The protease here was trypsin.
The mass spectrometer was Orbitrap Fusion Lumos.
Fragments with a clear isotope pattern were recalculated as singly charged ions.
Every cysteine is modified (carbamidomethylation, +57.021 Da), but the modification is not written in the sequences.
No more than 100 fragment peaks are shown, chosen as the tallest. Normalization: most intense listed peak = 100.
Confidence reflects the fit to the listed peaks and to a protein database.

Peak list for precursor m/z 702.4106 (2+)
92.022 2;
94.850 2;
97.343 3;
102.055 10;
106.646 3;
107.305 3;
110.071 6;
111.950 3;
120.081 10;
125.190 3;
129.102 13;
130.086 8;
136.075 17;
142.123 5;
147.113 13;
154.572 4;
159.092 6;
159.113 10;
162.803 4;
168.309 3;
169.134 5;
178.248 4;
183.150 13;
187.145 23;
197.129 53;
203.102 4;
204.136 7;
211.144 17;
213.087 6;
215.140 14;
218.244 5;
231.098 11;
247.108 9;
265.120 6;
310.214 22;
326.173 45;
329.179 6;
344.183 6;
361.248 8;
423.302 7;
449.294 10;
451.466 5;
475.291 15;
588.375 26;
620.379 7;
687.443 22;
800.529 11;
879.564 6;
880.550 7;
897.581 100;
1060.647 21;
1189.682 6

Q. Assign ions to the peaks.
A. 147.113 y1 +K; 361.248 y3 +TL; 475.291 y4 +N; 588.375 y5 +I; 687.443 y6 +V; 800.529 y7 +L; 897.581 y8 +P; 449.294 y8^2; 1060.647 y9 +Y; 1189.682 y10 +E; 215.140 b2 +LT; 344.183 b3 +E; 129.102 y1-H2O; 130.086 y1-NH3; 879.564 y8-H2O; 880.550 y8-NH3; 197.129 b2-H2O; 326.173 b3-H2O; 187.145 a2; 183.150 int PL-CO; 203.102 int TE-CO; 211.144 int PL; 213.087 int TE-H2O; 231.098 int TE; 310.214 int PLV; 102.055 immonium E; 136.075 immonium Y

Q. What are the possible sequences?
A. {"LTEYPLVINTLK": "99%"}

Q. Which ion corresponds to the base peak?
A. mz=897.581; ion=y8; description=the last 8 residues (PLVINTLK), charge 1+

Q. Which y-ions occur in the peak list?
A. y1, y3, y4, y5, y6, y7, y8, y9 and y10.

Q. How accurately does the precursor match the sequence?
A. A theoretical m/z of 702.4109 puts the error at -0.4 ppm.